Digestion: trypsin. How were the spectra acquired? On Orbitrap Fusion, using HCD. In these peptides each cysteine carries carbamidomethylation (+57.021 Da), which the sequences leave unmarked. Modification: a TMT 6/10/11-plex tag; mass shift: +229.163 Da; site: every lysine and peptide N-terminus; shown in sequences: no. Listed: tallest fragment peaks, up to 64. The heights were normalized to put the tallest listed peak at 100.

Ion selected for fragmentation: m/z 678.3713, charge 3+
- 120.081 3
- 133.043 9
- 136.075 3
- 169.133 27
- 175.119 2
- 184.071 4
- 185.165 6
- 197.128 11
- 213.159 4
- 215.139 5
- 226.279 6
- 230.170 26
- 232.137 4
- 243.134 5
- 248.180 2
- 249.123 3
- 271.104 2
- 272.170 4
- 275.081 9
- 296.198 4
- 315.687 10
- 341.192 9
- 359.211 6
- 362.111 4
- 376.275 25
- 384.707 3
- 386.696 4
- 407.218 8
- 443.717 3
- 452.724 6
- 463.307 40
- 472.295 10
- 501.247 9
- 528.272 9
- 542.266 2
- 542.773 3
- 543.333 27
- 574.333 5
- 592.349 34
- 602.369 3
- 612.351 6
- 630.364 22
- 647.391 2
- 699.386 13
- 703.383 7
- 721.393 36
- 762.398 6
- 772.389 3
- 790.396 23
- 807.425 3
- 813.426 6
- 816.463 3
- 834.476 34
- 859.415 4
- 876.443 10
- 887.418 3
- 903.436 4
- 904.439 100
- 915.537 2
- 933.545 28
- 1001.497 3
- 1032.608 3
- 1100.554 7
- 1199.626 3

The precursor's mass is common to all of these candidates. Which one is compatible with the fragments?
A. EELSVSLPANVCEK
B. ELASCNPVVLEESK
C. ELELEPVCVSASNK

Select B (ELASCNPVVLEESK). Counting the matched b and y ions gives 2 for A, 16 for B and 5 for C.

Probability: 0.99
Fragment ions: 904.439 -> b6, 463.307 -> y2, 721.393 -> y4, 592.349 -> y3, 834.476 -> y5, 933.545 -> y6, 543.333 -> b3, 169.133 -> internal PV-CO, 230.170 -> whole tag, 376.275 -> y1, 790.396 -> b5, 630.364 -> b4, 197.128 -> internal PV, 876.443 -> a6, 472.295 -> b2, 133.043 -> imm. C(cam), 275.081 -> internal CN, 703.383 -> y4-H2O, 1100.554 -> b8, 762.398 -> a5, 612.351 -> b4-H2O, 185.165 -> internal VL-CO, 359.211 -> b1, 215.139 -> internal LE-CO, 243.134 -> internal LE, 574.333 -> y3-H2O, 362.111 -> internal SCN, 213.159 -> internal VL, 296.198 -> internal PVV, 772.389 -> b5-H2O, 1199.626 -> b9, 887.418 -> b6-NH3, 1001.497 -> b7, 602.369 -> a4, 1032.608 -> y7, 816.463 -> y5-H2O, 915.537 -> y6-H2O